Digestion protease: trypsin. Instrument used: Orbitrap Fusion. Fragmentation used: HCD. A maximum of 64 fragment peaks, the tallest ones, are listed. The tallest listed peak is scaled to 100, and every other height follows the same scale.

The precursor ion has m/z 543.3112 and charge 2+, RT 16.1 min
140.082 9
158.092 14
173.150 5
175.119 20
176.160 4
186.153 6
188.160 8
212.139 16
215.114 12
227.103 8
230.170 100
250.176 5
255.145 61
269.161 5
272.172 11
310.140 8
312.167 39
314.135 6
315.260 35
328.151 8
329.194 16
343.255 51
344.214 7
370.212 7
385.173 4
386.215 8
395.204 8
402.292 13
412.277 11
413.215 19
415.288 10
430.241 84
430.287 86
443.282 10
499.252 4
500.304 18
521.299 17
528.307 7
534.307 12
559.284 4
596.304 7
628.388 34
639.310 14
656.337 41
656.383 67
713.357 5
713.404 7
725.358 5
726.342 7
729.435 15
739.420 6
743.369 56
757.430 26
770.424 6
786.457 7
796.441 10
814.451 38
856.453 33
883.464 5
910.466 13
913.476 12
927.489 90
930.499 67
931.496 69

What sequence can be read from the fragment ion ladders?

Precursor: m/z 543.3112; charge: 2+; neutral mass: 1084.608 Da.

The y series goes from the C-terminus, and its starting value is water plus a proton (19.018):
y1 175.119: +156.101 = R
y2 272.172: +97.053 = P
y3 329.194: +57.022 = G
y4 430.241: +101.047 = T
y5 559.284: +129.043 = E
y6 656.337: +97.053 = P
y7 743.369: +87.032 = S
Gap between the last y ion and the whole peptide (MH+): 342.25 = L/I with the terminal +229.16

Reading from the N-terminal end, the b series starts at a proton (1.007):
b1 343.255: +342.248 = L/I with the terminal +229.16
b2 430.287: +87.032 = S
b4 656.383: +226.096 = a gap that fits E + P (order open)
b5 757.430: +101.047 = T
b6 814.451: +57.021 = G
From the last b ion to the whole peptide (MH+, less water): 253.15 = a gap that fits P + R (order open)

Record: peptide (+229.16)-LSPETGPR, matched; mass 1084.608 Da, calculated. The mass differences alone cannot distinguish L from I.

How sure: 99%
Fragment ions: intact tag at 230.17, b2 at 430.29, y4 at 430.24, b4 at 656.38, y2-17 at 255.15, y7 at 743.37, b1 at 343.26, y6 at 656.34, y3-17 at 312.17, b6 at 814.45, a1 at 315.26, a4 at 628.39, b5 at 757.43, y1 at 175.12, y4-17 at 413.22, y3 at 329.19, a5 at 729.44, y6-17 at 639.31, y1-17 at 158.09, a2 at 402.29, parent-18(2+) at 534.31, y2 at 272.17, b2-18 at 412.28, b6-18 at 796.44, internal-PE at 227.10, internal-PET-18 at 310.14, internal-PET at 328.15, y7-17 at 726.34, a6 at 786.46, internal-SPE at 314.14, b5-18 at 739.42, y7-18 at 725.36, y5 at 559.28, internal-PETG at 385.17